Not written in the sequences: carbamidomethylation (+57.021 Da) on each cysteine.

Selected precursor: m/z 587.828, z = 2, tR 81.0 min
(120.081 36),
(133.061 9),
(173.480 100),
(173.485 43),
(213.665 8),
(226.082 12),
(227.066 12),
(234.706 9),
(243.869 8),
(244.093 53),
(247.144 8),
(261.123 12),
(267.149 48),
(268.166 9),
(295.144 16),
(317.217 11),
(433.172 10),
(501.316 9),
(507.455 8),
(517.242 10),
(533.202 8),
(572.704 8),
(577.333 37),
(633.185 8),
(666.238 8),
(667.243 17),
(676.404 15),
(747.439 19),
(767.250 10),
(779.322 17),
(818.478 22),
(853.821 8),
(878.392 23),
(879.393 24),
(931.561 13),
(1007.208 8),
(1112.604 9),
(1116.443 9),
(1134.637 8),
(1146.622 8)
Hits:
#1 DQLAAVPYLGK: 99%
Mods: none
Theoretical neutral mass: 1173.6394 Da
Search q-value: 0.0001
Residues whose order the peaks leave open: D1-Q2, P7-Y8, L9-K11
Assigned peaks: 317.217: y3+ +LGK; 577.333: y5+ +PY; 676.404: y6+ +V; 747.439: y7+ +A; 818.478: y8+ +A; 931.561: y9+ +L; 244.093: b2+ +DQ; 226.082: b2-H2O+; 227.066: b2-NH3+; 268.166: internal AVP

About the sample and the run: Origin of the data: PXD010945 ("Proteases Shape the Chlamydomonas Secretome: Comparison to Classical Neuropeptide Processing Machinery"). In terms of species, the sample is from Chlamydomonas reinhardtii. Digestion protease: trypsin. Setup: Orbitrap Fusion, HCD.